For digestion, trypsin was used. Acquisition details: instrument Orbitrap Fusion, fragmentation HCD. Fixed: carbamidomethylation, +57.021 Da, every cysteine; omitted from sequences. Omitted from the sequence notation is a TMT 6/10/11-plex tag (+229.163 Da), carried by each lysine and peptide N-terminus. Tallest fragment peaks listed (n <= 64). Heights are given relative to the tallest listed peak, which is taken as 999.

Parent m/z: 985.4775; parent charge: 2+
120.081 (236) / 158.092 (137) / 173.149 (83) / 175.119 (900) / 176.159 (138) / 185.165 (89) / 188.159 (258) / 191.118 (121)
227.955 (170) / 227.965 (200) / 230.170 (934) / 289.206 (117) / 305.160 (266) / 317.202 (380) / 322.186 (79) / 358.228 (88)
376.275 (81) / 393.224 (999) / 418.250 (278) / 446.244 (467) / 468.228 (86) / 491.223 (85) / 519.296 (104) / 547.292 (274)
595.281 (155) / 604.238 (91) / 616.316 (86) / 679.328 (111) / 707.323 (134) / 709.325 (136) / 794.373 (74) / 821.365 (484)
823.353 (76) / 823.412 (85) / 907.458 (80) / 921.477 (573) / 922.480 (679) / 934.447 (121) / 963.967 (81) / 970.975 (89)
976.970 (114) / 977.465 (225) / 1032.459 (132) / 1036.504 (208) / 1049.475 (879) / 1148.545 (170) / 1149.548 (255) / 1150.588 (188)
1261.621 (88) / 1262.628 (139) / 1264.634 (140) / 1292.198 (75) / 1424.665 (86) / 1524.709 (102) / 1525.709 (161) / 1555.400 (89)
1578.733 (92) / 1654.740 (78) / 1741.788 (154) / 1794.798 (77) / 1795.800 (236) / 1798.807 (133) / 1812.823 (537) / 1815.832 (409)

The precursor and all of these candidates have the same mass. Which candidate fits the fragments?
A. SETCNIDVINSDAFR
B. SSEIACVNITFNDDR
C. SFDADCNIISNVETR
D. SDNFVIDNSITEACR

The answer is A, SETCNIDVINSDAFR. b and y ion matches: 17 for A, 2 for B, 2 for C and 3 for D.

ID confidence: 99%
Peaks accounted for:
y1 175.12
y2 322.19
y3 393.22
y5 595.28
y6 709.33
y8 921.48
y9 1036.50
y13 1524.71
b1 317.20
b2 446.24
b3 547.29
b4 707.32
b5 821.37
b6 934.45
b7 1049.48
b8 1148.55
b9 1261.62
y1-17 158.09
y2-17 305.16
y4-17 491.22
a1 289.21
a2 418.25
a3 519.30
a4 679.33
precursor-17^2 976.97
immonium F 120.08
whole tag 230.17
precursor-17^2 isotope 977.47
y13 isotope 1525.71